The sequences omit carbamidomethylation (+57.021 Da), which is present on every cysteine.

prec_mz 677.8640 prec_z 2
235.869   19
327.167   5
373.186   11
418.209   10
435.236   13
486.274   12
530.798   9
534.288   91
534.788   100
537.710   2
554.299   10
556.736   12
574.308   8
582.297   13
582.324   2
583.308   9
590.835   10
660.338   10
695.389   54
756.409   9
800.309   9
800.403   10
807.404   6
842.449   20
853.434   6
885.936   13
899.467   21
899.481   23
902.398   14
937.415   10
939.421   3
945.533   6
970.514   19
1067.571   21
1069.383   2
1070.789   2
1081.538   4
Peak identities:
534.788 y9 2+ isotope
534.288 y9 2+
695.389 y5
899.481 y7
1067.571 y9
842.449 y6
970.514 y8
435.236 y3
582.297 y4
486.274 internal PAGFL
373.186 internal PAGF
590.835 y10 2+
660.338 b7
418.209 y3-NH3
582.324 y10-NH3 2+
Candidate: SSLPAGFLFPYR
Confidence: 0.99
Modified residues: none; Molecular formula: C66H95N15O16; Theoretical neutral mass: 1353.7081 Da; Precursor mass error: +3.9 ppm; Share of listed intensity explained: 69%; Backbone bonds with an ion: 8 of 11; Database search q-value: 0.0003; Protein match: Mitochondrial NADH:ubiquinone oxidoreductase 32 kDa subunit (Gclp1, Q6S7R7); Protein positions: 6-17; Organism: Chlamydomonas reinhardtii; Neutral mass: 1353.713 Da

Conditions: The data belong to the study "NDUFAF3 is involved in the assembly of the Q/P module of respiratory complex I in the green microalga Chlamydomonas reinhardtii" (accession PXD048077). Organism: Chlamydomonas reinhardtii. Purified mitochondria lysed in DDM/Triton buffer; FLAG or Protein G (anti-TYKY) immunoprecipitation; eluates reduced, alkylated, trypsin digested; nanoElute 2 on Aurora C18 column, 70 min gradient, TIMS-TOF Pro 2, DDA. Recorded for this sample: material: purified mitochondria; extract: immunoprecipitation eluate. The enzyme used for digestion was trypsin. The measurements were made on Q Exactive.